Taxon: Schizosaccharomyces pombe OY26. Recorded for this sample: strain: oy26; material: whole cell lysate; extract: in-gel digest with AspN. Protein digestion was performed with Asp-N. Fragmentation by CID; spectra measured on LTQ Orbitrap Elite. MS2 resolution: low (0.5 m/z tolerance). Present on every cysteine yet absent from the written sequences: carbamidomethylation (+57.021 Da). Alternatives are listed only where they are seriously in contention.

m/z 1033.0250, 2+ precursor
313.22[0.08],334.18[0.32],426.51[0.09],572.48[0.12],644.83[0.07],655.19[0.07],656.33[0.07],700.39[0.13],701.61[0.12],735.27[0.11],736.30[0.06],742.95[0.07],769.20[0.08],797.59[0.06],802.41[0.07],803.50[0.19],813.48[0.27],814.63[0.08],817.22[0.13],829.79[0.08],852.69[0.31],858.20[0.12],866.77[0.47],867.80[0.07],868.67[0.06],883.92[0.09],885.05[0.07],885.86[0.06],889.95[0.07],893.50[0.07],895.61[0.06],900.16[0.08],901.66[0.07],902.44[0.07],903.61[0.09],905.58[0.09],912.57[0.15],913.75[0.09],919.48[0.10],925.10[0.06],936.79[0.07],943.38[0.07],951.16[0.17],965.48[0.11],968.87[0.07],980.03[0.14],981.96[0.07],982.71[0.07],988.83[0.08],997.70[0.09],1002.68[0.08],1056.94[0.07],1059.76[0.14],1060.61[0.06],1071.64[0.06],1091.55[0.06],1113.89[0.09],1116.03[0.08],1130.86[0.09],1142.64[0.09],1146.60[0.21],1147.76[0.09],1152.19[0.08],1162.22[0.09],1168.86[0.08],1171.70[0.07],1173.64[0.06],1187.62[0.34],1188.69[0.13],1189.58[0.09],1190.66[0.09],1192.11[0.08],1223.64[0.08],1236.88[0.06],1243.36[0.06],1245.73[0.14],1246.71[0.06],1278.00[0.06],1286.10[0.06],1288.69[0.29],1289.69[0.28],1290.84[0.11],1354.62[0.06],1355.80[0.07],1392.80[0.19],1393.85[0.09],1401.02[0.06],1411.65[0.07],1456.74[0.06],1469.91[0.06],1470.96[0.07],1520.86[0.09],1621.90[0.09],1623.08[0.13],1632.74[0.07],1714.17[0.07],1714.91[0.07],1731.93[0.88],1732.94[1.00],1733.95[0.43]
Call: DNTITGAFVIKGHDYVPAF - confident
Mods: none
Chemical formula: C96H141N23O28
Theoretical neutral mass: 2064.0316 Da
Mass error: +1.8 ppm
Bonds covered: 10 of 18
From protein: Elongation factor 1-gamma (tef3, P40921)
Residues the ladder does not order: D1-I4, G6-A7, I10-K11, G12-H13, P17-F19
Fragment ions: y3 +PAF at 334.18, y8 at 905.58, y10 +IK at 1146.60, y11 +V at 1245.73, y12 +F at 1392.80, y14 +GA at 1520.86, y15 +T at 1621.90, b9 at 919.48, b13 at 1354.62, b14 +D at 1469.91, b15 +Y at 1632.74, b16 +V at 1731.93, b16^2 at 866.77, b3-18 at 313.22, b7-17 at 656.33, b8-18 at 802.41, b8-17 at 803.50, b11-18 at 1142.64, b16-17 at 1714.91, y10+i at 1147.76, y11+i at 1246.71, b13+i at 1355.80, y12+i at 1393.85, b16+i at 1732.94